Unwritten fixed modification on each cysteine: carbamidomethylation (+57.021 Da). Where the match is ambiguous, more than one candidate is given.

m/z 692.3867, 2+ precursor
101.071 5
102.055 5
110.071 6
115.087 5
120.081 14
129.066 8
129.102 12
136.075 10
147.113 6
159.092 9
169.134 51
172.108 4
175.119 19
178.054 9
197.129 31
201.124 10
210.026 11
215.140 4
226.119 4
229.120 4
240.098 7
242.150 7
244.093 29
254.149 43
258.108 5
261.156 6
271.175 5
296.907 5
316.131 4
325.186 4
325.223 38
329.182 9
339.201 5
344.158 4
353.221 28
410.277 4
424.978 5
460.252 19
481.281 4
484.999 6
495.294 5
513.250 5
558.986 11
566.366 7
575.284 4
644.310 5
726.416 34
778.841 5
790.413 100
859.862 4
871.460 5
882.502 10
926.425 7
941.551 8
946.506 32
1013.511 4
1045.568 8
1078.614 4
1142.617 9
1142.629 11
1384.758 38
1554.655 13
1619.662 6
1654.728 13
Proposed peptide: AGLPVGVPAM(+15.99)TLNK, almost certain, 99%
Modifications: oxidation on M10
Molecular formula: C61H106N16O18S
Theoretical neutral mass: 1382.7592 Da
Matched intensity: 42%
Bonds covered: 8 of 13
Fragment ions: {"y7": 790.413, "internal PVG": 254.149, "y7-CH4SO": 726.416, "y9": 946.506, "internal PVGV": 353.221, "y1-H2O": 129.102, "y11": 1142.629, "y9-CH4SO": 882.502, "internal TLN": 329.182, "b2": 129.066, "y10": 1045.568, "b3": 242.150, "y2": 261.156, "y1": 147.113, "b6": 495.294, "a2": 101.071, "b4": 339.201, "internal PAM(+15.99)TLN": 644.310, "internal GVPA": 325.186, "internal PAM(+15.99)": 316.131}

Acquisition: Enzymatic digestion was performed using trypsin. Which instrument? Orbitrap Fusion. Peaks come from MaxQuant's processed lists, in which most multiply charged fragments are given as 1+.